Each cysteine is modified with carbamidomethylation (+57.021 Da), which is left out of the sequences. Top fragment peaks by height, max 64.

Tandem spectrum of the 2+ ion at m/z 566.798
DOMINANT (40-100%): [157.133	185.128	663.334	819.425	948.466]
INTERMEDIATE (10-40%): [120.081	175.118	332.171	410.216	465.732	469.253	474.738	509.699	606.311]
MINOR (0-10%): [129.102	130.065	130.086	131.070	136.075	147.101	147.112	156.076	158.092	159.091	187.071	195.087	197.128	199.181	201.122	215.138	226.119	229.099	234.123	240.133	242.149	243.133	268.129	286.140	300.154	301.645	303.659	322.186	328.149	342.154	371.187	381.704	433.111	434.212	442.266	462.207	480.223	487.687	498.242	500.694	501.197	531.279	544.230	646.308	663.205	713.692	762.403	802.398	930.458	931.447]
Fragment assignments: 120.08 F immonium; 157.13 a2; 158.09 y1-NH3; 175.12 y1; 185.13 b2; 187.07 internal-EG; 195.09 internal-GH; 215.14 internal-LE-CO; 243.13 internal-LE; 268.13 internal-EGV-H2O; 286.14 internal-EGV; 300.15 internal-LEG; 322.19 y2; 332.17 y5(2+); 342.15 internal-GHF; 381.70 y6(2+); 410.22 y7(2+); 465.73 y8-H2O(2+); 469.25 y3; 474.74 y8(2+); 531.28 y9(2+); 606.31 y4; 646.31 y5-NH3; 663.33 y5; 762.40 y6; 802.40 y7-NH3; 819.43 y7; 930.46 y8-H2O; 931.45 y8-NH3; 948.47 y8
Rank 1: ALEGVGHFFR [0.99]
Mods: none
Bond coverage: 9 of 9
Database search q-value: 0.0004
Neutral mass: 1131.581 Da

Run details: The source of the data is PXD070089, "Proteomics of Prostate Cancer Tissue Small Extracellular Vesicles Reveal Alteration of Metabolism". organism=Mus musculus. The sample: material: prostate tissue small extracellular vesicles; extract: ultracentrifugation with iodixanol density cushion. Protein cleavage by trypsin. Fragmentation by HCD; spectra measured on Q Exactive HF.